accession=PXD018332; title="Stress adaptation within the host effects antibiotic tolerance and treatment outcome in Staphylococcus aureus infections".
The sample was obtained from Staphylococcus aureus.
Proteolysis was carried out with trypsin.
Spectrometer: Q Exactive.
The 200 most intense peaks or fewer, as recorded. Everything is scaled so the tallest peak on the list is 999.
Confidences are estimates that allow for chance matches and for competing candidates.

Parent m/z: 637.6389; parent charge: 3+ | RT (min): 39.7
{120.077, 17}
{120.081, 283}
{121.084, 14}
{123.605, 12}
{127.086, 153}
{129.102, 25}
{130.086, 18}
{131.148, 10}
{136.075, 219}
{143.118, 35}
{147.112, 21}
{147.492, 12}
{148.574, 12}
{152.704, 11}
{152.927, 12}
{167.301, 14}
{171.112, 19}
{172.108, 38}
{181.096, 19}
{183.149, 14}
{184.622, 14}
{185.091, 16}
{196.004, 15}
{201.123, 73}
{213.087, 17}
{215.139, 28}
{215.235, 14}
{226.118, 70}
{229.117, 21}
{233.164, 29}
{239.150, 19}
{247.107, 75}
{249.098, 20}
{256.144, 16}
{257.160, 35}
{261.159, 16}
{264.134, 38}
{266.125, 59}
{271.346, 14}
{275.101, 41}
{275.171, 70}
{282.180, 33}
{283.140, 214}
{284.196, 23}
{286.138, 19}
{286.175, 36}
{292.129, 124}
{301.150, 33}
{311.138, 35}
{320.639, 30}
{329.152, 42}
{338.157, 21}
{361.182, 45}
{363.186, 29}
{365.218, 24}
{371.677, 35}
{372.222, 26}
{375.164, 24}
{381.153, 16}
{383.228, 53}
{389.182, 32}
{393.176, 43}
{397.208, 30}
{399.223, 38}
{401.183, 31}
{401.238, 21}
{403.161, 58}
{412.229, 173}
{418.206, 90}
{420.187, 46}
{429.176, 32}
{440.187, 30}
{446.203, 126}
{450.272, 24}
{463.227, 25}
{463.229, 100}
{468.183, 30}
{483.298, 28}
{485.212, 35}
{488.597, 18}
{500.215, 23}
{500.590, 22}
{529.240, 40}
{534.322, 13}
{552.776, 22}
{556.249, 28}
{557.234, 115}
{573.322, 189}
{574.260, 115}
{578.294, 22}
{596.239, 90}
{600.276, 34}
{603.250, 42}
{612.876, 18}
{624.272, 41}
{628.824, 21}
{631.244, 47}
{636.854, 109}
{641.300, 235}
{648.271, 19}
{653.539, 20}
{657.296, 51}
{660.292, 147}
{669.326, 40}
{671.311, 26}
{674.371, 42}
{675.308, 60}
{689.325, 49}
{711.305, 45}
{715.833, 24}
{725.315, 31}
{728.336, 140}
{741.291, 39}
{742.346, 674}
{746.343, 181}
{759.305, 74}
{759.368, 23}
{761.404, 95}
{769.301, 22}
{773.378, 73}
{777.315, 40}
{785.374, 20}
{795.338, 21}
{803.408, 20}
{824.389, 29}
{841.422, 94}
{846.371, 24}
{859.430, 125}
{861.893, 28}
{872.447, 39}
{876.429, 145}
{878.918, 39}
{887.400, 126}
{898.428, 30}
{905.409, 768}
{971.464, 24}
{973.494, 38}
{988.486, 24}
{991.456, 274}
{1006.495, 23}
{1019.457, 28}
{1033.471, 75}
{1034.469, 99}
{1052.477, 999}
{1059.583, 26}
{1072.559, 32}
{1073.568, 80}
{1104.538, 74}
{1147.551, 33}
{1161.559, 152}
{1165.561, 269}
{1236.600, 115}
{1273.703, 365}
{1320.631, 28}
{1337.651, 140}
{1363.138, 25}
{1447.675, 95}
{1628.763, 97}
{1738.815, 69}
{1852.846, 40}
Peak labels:
y8 1052.477
y7 905.409
y6 742.346
immonium F 120.081
y9 1165.561
y5 641.300
immonium Y 136.075
b3 283.140
b7 746.343
y3 412.229
a2 127.086
b7-H2O 728.336
y11 1337.651
y7-H2O 887.400
b4 446.203
b8 859.430
internal QY 292.129
b5 574.260
b5-NH3 557.234
y10 1236.600
y8-H2O 1034.469
y13 1628.763
b8-H2O 841.422
a4 418.206
y2 275.171
internal PQ 226.118
y14-H2O 1738.815
b6 675.308
internal HQ 266.125
b6-H2O 657.296
internal PQYQTA 689.325
internal QYQ 420.187
internal YQT 393.176
y5-NH3 624.272
y11++ 669.326
y14++ 878.918
y4++ 264.134
internal TAI 286.175
internal FY 311.138
y2-H2O 257.160
y6++ 371.677
y9-H2O 1147.551
internal QTA 301.150
internal PQY 389.182
b4-NH3 429.176
y6-NH3 725.315
internal TNDH 468.183
internal IF-CO 233.164
b5-H2O 556.249
y11-NH3 1320.631
y1-H2O 129.102
internal YQT-H2O 375.164
b9-H2O 988.486
b9 1006.495
y1 147.112
y1-NH3 130.086
internal DHQ 381.153
internal IF 261.159
immonium F 13C 121.084
First choice: GPQYQTAIFYTNDHQK
Estimated probability: 98%
Modifications: none
Precursor error: -0.5 ppm
Bond coverage: 14 of 15
Organism: Staphylococcus aureus
Precursor neutral mass: 1909.895 Da